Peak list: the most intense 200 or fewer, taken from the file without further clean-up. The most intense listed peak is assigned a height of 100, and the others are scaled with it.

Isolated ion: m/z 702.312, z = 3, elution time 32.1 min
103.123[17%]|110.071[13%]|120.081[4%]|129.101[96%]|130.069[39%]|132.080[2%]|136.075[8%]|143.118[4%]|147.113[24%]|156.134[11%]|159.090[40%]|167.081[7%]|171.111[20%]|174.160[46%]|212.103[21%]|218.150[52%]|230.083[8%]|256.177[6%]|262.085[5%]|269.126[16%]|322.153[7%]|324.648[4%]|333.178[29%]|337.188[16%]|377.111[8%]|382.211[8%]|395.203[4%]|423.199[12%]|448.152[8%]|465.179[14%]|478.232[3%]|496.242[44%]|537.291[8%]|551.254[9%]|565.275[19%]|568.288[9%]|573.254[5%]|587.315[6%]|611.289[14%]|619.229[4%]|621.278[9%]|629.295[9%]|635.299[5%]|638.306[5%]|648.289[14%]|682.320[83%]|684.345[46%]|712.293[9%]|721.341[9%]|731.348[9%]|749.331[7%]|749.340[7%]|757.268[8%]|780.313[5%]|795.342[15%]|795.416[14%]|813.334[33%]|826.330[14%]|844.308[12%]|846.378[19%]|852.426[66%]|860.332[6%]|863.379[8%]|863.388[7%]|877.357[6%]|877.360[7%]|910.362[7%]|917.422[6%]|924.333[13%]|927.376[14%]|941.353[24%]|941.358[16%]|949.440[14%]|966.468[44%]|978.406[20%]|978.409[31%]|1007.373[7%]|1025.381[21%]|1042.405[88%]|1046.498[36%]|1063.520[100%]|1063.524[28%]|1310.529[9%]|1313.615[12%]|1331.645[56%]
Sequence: TPSHGWM(ox)NDPNGLWYDAK
Est. probability: 98%
Formula: C94H129N25O29S; Matched intensity: 61%
Assignments: y1+ (147.113), y2+ (218.150), y3+ (333.178), y4+ (496.242), y5+ (682.320), y7+ (852.426), y8+ (966.468), y9+ (1063.520), b4+ (423.199), b4++ (212.103), b7+ (813.334), b8+ (927.376), b9+ (1042.405), b12+ (1310.529), y1-H2O+ (129.101), y4-H2O+ (478.232), y8-NH3+ (949.440), y9-NH3+ (1046.498), b6-H2O+ (648.289), b6-H2O++ (324.648), b7-CH4SO+ (749.340), b8-CH4SO+ (863.379), b9-CH4SO+ (978.406), b9-NH3+ (1025.381), a2+ (171.111), a4+ (395.203), int M(ox)N (262.085), int PNG (269.126), int PSH (322.153), int M(ox)ND (377.111), int PNGL (382.211), int WYD (465.179), int PNGLW (568.288), int PNGLWY (731.348), immonium H (110.071), immonium Y (136.075), immonium W (159.090)

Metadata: Digestion protease: trypsin.